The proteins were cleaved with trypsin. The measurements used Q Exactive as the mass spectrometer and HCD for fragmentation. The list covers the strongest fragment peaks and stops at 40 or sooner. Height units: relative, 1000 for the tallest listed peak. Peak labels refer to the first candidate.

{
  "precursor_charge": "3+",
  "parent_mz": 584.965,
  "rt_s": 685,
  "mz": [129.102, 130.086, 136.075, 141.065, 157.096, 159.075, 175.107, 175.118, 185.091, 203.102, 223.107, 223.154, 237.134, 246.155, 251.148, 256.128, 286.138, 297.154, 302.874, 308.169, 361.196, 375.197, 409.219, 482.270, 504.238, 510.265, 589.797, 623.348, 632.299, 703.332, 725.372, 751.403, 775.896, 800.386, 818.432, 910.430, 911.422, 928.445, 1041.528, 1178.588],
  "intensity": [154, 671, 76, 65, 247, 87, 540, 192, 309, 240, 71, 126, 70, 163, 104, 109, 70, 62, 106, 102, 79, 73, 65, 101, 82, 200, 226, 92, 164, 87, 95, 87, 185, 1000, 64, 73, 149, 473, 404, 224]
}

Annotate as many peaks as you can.
175.12 [y1 +R], 246.16 [y2 +A], 375.20 [y3 +Q(+0.98)], 504.24 [y4 +E], 632.30 [y5 +Q], 703.33 [y6 +A], 800.39 [y7 +P], 928.45 [y8 +Q], 1041.53 [y9 +I], 1178.59 [y10 +H], 589.80 [y10^2], 725.37 [y13^2 +TAV], 775.90 [y14^2 +T], 203.10 [b2 +TT], 910.43 [y8-H2O], 911.42 [y8-NH3], 185.09 [b2-H2O], 286.14 [b3-H2O], 175.11 [a2], 223.15 [internal HI-CO], 237.13 [internal VH], 251.15 [internal HI], 297.15 [internal QPA], 308.17 [internal AVH], 409.22 [internal TAVH]

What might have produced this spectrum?
TTTTAVHIQPAQEQ(+0.98)AR [high]

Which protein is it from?
Titin (Ttn, A2ASS6), residues 452 to 467.

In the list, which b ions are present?
b2.